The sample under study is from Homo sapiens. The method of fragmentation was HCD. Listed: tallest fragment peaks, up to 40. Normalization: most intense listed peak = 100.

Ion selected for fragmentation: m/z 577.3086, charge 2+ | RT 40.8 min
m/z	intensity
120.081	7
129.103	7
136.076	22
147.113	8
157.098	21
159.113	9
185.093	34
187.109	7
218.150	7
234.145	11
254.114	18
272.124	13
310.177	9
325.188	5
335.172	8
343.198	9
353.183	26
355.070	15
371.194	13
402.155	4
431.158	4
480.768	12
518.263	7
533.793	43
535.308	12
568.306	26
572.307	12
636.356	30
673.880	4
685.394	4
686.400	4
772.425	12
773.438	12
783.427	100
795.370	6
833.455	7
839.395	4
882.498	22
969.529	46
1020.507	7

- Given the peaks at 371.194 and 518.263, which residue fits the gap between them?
  Gap of 147.069 observed, consistent with residue mass 147.068 for phenylalanine (F).

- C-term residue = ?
  K = lysine.

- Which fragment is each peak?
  {"783.427": "y7", "969.529": "y9", "533.793": "y10 2+", "185.093": "b2", "636.356": "y6", "353.183": "b4-H2O", "568.306": "p-H2O 2+", "882.498": "y8", "157.098": "a2", "254.114": "b3-H2O", "371.194": "b4", "272.124": "b3", "535.308": "y5", "234.145": "y2", "159.113": "int SV-CO", "343.198": "a4", "147.113": "y1", "120.081": "Imm-F", "518.263": "b5", "187.109": "int SV", "129.103": "y1-H2O"}

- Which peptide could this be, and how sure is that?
  SPSVFTSTLSK [0.99]